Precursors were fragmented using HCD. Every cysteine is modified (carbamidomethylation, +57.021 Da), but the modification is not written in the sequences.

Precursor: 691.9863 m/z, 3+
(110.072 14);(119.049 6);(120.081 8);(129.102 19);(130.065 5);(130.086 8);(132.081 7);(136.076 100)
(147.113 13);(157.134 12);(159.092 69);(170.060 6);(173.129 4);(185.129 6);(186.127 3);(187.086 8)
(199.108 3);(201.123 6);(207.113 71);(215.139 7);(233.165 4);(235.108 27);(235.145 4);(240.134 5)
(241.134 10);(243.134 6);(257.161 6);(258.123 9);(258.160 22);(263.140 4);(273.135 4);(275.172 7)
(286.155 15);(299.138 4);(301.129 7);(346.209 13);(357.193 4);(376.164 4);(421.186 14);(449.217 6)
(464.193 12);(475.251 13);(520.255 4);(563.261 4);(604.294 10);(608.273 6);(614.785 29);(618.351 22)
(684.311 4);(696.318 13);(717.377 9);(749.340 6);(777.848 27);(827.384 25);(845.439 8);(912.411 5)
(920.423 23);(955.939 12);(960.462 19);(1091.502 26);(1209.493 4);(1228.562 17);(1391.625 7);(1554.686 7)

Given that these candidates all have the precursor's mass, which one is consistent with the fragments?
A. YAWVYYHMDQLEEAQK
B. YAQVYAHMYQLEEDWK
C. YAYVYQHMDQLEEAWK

The answer is A. Matched fragment ions of the b and y series: 21 for A, 5 for B and 4 for C.

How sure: very high
Annotation: y1 147.113, y2 275.172, y3 346.209, y4 475.251, y5 604.294, y6 717.377, y7 845.439, y8 960.462, y9 1091.502, y10 1228.562, y10^2 614.785, y11 1391.625, y11^2 696.318, y12 1554.686, y12^2 777.848, y13^2 827.384, y14^2 920.423, y15^2 955.939, b2 235.108, b3 421.186, b4 520.255, y1-H2O 129.102, y1-NH3 130.086, y2-H2O 257.161, a2 207.113, internal-LE-CO 215.139, internal-VY-CO 235.145, internal-LE 243.134, internal-AW 258.123, internal-WV-CO 258.160, internal-VY 263.140, internal-YH-CO 273.135, internal-WV 286.155, internal-YH 301.129, internal-AWV 357.193, internal-WVY 449.217, internal-YYH 464.193, internal-VYYH 563.261, Imm-H 110.072, Imm-Y 136.076, Imm-W 159.092